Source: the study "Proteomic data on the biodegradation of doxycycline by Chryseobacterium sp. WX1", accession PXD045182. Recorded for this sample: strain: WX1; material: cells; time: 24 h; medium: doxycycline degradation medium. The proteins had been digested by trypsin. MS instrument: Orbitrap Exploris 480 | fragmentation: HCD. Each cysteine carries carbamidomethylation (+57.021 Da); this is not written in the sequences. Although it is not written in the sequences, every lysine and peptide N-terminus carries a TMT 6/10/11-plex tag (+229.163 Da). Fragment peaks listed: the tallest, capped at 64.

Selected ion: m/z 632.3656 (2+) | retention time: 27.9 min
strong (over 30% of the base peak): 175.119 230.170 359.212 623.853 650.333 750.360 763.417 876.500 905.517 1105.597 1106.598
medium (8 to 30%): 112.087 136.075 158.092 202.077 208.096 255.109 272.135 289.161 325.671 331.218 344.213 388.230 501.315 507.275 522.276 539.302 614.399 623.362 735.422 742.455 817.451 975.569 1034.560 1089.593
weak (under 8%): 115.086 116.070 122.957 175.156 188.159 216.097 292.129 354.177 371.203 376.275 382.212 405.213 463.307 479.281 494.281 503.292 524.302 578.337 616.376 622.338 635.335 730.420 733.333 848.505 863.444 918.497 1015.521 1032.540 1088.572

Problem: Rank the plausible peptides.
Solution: EYQLIVNR (confident)

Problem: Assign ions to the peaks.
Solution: imm. R-NH3 = 112.09 | imm. Y = 136.08 | y1-NH3 = 158.09 | y1 = 175.12 | tag ion = 230.17 | y2-NH3 = 272.14 | y2 = 289.16 | int(YQ) = 292.13 | a1 = 331.22 | b1 = 359.21 | y3-NH3 = 371.20 | y3 = 388.23 | int(YQL) = 405.21 | a2 = 494.28 | y4 = 501.32 | b2 = 522.28 | y5 = 614.40 | a3 = 622.34 | parent-H2O^2 = 623.36 | parent-NH3^2 = 623.85 | b3 = 650.33 | a4 = 735.42 | y6 = 742.46 | b4 = 763.42 | a5 = 848.51 | b5 = 876.50 | y7 = 905.52 | b6 = 975.57

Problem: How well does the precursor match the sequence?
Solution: The mass error is -1.5 ppm, as the calculated m/z is 632.3666.

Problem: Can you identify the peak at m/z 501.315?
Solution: m/z 501.315 represents y4, namely the last 4 residues (IVNR), charge 1+.

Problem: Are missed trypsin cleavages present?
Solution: None.

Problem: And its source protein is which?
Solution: tRNA(Ile)-lysidine synthase (tilS, A0A411DHY4, Chryseobacterium indologenes), residues 299 to 306.